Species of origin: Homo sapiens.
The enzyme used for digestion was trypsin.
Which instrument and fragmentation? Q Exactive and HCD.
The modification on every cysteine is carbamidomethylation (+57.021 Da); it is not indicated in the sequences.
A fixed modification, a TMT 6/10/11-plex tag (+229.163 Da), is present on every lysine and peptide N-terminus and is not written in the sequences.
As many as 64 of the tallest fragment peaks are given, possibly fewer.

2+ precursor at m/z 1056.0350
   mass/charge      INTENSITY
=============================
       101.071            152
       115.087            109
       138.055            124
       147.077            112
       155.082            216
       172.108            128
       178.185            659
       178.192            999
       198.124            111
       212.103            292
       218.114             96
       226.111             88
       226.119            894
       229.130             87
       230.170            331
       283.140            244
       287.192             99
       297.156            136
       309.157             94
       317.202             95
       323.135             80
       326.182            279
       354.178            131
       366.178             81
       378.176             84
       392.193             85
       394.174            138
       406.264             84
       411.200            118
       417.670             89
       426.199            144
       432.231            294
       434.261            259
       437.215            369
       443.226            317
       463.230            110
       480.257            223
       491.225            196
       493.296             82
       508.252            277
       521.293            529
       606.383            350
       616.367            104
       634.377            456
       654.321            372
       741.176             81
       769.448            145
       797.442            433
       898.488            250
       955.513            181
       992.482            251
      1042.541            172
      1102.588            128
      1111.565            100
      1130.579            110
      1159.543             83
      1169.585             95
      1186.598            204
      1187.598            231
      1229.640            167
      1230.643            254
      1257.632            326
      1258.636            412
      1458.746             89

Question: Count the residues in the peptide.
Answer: Length: 20 residues.

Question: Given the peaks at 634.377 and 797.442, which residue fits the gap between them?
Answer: For a gap of 163.065, the match is tyrosine (Y), with residue mass 163.063.

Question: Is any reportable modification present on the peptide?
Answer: No reportable modification.

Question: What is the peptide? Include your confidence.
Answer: GFSLYTGSSGALSPGGPQAQ
Confidence: secure, 99%

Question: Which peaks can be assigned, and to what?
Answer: 147.077 [y1] | 218.114 [y2] | 443.226 [y4] | 654.321 [y7] | 287.192 [b1] | 434.261 [b2] | 521.293 [b3] | 634.377 [b4] | 797.442 [b5] | 898.488 [b6] | 955.513 [b7] | 1042.541 [b8] | 1186.598 [b10] | 1257.632 [b11] | 426.199 [y4-NH3] | 616.367 [b4-H2O] | 1111.565 [b9-H2O] | 406.264 [a2] | 493.296 [a3] | 606.383 [a4] | 769.448 [a5] | 1229.640 [a11] | 212.103 [int(PGG)] | 283.140 [int(GPQ)] | 297.156 [int(PQA)] | 309.157 [int(PGGP)] | 354.178 [int(GPQA)] | 437.215 [int(PGGPQ)] | 508.252 [int(PGGPQA)] | 101.071 [imm. Q] | 230.170 [intact tag] | 1187.598 [b10 iso1] | 1230.643 [a11 iso1] | 1258.636 [b11 iso1]

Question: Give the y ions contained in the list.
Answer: y1, y2, y4 and y7.